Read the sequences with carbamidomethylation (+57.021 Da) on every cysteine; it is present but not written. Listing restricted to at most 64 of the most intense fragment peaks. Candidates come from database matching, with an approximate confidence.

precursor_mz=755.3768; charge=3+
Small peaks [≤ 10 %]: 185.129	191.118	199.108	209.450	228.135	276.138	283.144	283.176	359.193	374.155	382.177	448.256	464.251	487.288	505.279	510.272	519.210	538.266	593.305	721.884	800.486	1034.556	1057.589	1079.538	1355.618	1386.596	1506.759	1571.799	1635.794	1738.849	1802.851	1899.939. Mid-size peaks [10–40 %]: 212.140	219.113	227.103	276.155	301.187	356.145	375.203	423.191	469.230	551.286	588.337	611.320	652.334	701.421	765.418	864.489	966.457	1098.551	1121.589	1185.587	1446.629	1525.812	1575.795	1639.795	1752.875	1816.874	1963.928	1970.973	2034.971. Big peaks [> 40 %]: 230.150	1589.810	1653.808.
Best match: TKAFYPEEISSM(+15.99)VLTKM(+15.99)KE - 0.99
Mods: oxidation on M12 and oxidation on M17; Matched intensity: 82%; Bond coverage: 13 of 18; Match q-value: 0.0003; Protein: Heat shock 70 kDa protein 1A (HSPA1A, P0DMV8); Location: 111-129; Organism: Homo sapiens; Order not fixed by the main ion series: T1-K2, P6-E8, S11-M12, K18-E19
Matched peaks: 191.118 is internal AF-CO, 199.108 is internal PE-CO, 212.140 is b_2-H2O, 219.113 is internal AF, 227.103 is internal PE, 230.150 is b_2, 276.138 is internal KM(+15.99), 276.155 is y_2, 283.176 is b_3-H2O, 301.187 is b_3, 356.145 is internal PEE, 359.193 is y_3-CH4SO, 382.177 is internal AFY, 423.191 is y_3, 448.256 is b_4, 469.230 is internal PEEI, 487.288 is y_4-CH4SO, 505.279 is internal TKM(+15.99)K, 510.272 is internal KAFY, 519.210 is internal YPEE, 551.286 is y_4, 588.337 is y_5-CH4SO, 611.320 is b_5, 652.334 is y_5, 701.421 is y_6-CH4SO, 765.418 is y_6, 800.486 is y_7-CH4SO, 864.489 is y_7, 966.457 is b_8, 1034.556 is y_9-CH4SO, 1079.538 is b_9, 1098.551 is y_9, 1121.589 is y_10-CH4SO, 1185.587 is y_10, 1589.810 is y_14-CH4SO, 1635.794 is y_14-H2O, 1653.808 is y_14, 1752.875 is y_15-CH4SO, 1816.874 is y_15, 1899.939 is y_16-CH4SO, 1963.928 is y_16, 1970.973 is b_17-H2O, 2034.971 is y_17

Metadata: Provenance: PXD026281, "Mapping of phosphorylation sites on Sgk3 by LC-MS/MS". Sample organism: Homo sapiens. Experimental condition: strain: HEK 293T cells (expression host); material: purified recombinant Sgk3 protein; extract: GluC digest. Protein digestion was performed with Glu-C. Instrument used: Q Exactive. The peak lists were processed by MaxQuant, which moves fragments of known charge to their 1+ m/z.